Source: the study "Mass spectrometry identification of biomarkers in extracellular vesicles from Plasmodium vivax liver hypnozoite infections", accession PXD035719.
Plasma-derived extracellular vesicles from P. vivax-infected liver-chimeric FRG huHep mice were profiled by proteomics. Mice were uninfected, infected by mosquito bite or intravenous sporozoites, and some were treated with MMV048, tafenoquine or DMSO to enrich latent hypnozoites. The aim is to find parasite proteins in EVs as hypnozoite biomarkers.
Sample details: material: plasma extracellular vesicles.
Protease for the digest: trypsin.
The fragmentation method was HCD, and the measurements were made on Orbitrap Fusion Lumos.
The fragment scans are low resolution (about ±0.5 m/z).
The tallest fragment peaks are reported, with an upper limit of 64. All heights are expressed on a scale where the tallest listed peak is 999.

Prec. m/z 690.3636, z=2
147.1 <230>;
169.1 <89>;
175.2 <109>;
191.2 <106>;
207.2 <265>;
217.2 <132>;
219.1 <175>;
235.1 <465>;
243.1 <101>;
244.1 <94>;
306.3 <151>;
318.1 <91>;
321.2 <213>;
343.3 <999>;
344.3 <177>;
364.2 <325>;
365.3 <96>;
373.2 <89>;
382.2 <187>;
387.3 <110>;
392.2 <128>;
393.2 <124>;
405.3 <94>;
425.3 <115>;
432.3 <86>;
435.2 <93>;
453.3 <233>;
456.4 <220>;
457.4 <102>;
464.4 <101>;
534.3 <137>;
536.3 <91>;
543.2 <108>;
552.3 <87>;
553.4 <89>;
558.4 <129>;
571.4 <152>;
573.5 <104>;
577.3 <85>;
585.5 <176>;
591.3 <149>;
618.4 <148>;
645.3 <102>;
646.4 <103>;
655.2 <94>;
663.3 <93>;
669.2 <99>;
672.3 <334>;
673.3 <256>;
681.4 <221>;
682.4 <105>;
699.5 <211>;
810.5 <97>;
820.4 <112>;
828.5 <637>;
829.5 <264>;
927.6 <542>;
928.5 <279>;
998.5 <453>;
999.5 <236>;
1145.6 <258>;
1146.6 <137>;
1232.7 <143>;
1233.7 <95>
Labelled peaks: 147.1 is y1 | 343.3 is y3 | 456.4 is y4 | 571.4 is y5 | 699.5 is y6 | 828.5 is y7 | 927.6 is y8 | 464.4 is y8(2+) | 998.5 is y9 | 1145.6 is y10 | 573.5 is y10(2+) | 1232.7 is y11 | 235.1 is b2 | 382.2 is b3 | 453.3 is b4 | 552.3 is b5 | 553.4 is y5-H2O | 810.5 is y7-H2O | 217.2 is b2-H2O | 364.2 is b3-H2O | 435.2 is b4-H2O | 534.3 is b5-H2O | 207.2 is a2 | 425.3 is a4 | 365.3 is b3-H2O iso1 | 829.5 is y7 iso1 | 928.5 is y8 iso1 | 999.5 is y9 iso1 | 1146.6 is y10 iso1
Shortlist:
1. FSFAVEQDIPVK - 0.99
Chemical formula: C65H98N14O19; Error: -0.4 ppm; Matched intensity: 62%; Cleavages seen: 10 of 11; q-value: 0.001; Precursor neutral mass: 1378.713 Da; Peptide ends: one end was not made by the enzyme; Order not shown by the fragments: P10-V11